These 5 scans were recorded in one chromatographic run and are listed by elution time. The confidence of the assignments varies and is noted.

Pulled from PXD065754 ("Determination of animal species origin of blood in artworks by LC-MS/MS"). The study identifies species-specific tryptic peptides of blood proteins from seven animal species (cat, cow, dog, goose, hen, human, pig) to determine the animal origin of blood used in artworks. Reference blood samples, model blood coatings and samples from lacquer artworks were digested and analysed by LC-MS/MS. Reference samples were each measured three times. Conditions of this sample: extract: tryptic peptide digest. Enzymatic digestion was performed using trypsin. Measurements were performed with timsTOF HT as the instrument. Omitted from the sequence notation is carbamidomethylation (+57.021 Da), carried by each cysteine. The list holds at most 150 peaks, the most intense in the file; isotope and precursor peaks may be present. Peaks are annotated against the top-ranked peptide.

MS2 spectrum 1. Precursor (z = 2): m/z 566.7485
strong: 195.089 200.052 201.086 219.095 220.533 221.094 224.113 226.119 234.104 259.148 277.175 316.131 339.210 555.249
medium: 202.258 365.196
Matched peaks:
y2-H2O	201.09
y2	219.10
b4	365.20
Peptide: IGGHAEEYGAE 0.55; or something unlisted 0.45

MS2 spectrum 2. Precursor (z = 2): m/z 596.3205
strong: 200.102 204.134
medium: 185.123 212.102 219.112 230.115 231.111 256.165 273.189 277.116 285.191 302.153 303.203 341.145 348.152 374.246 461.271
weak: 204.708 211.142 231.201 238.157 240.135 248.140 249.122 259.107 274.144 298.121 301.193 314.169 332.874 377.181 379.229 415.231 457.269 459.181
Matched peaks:
y2	204.13
int. ASA-H2O	212.10
int. ASA	230.12
b3-H2O	238.16
b3	256.17
y3-H2O	285.19
y3	303.20
y4	374.25
y5	461.27
Peptide: AIAQFEASAVGK 0.50; or something unlisted 0.50

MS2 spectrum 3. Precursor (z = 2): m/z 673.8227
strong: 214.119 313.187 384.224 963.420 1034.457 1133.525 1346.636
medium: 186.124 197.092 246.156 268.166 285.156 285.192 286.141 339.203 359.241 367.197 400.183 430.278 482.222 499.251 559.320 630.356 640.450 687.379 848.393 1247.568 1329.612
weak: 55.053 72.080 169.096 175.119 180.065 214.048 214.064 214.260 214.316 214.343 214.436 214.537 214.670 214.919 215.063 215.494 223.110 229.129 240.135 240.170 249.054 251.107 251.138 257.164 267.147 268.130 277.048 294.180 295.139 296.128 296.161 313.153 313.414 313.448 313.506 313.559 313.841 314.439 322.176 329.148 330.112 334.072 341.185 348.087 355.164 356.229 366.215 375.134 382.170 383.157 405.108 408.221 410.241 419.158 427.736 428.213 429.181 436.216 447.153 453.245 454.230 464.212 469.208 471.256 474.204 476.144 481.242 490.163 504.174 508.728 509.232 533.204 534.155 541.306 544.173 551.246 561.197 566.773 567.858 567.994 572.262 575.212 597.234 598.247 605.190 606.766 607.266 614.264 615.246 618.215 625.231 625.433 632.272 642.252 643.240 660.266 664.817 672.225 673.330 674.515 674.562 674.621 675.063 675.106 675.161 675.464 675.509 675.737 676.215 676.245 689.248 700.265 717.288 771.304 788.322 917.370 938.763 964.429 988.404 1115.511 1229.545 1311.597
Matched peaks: no assignments
Peptide: unassigned

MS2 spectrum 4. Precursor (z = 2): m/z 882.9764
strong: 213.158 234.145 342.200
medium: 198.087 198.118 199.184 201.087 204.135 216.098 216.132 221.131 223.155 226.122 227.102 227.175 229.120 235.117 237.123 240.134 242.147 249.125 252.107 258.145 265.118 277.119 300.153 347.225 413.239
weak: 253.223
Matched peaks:
int. EA	201.09
b2	213.16
y2-H2O	216.13
y2	234.15
int. IAG	242.15
int. NH	252.11
int. VEA	300.15
b3	342.20
y3	347.23
b4	413.24
Peptide: LVEAVNHIDDIAGALSK 0.70; or something unlisted 0.30

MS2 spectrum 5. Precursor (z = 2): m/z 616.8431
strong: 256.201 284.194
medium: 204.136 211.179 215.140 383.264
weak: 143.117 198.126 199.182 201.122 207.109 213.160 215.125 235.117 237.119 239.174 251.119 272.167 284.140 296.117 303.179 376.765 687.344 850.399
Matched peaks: no assignments
Peptide: no peptide assigned